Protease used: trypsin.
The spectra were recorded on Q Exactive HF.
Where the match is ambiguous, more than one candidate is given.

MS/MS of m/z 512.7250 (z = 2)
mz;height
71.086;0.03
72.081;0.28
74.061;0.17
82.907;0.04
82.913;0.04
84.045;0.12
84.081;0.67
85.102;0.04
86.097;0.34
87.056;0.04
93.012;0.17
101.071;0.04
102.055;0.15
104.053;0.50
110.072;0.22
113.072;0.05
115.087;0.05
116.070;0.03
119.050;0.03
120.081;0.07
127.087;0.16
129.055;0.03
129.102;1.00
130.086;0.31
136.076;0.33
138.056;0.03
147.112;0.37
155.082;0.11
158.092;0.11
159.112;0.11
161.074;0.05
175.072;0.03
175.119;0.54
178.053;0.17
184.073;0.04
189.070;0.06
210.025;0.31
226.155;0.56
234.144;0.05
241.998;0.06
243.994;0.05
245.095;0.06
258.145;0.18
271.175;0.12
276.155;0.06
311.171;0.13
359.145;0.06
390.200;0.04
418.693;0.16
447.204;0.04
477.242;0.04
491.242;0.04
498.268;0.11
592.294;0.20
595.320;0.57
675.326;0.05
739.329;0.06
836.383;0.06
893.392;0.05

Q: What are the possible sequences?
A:
1) MGPM(+15.99)TTNEK (secure)

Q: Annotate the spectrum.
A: [(129.102, "y1-H2O"), (84.081, "immonium K-NH3"), (104.053, "immonium M"), (147.112, "y1"), (130.086, "y1-NH3"), (592.294, "y5"), (258.145, "y2-H2O"), (74.061, "immonium T"), (418.693, "y7^2"), (102.055, "immonium E"), (84.045, "immonium E-H2O"), (189.070, "b2"), (836.383, "y7"), (739.329, "y6"), (276.155, "y2"), (675.326, "y6-CH4SO"), (161.074, "a2"), (893.392, "y8"), (491.242, "y4"), (87.056, "immonium N"), (390.200, "y3"), (447.204, "y8^2")]

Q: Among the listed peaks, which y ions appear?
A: y1, y2, y3, y4, y5, y6, y7 and y8.

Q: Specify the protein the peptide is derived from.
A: Uncharacterized protein (LOC100796365, I1LJW4), residues 349 to 357; the same sequence is also encoded elsewhere (other genes: 1).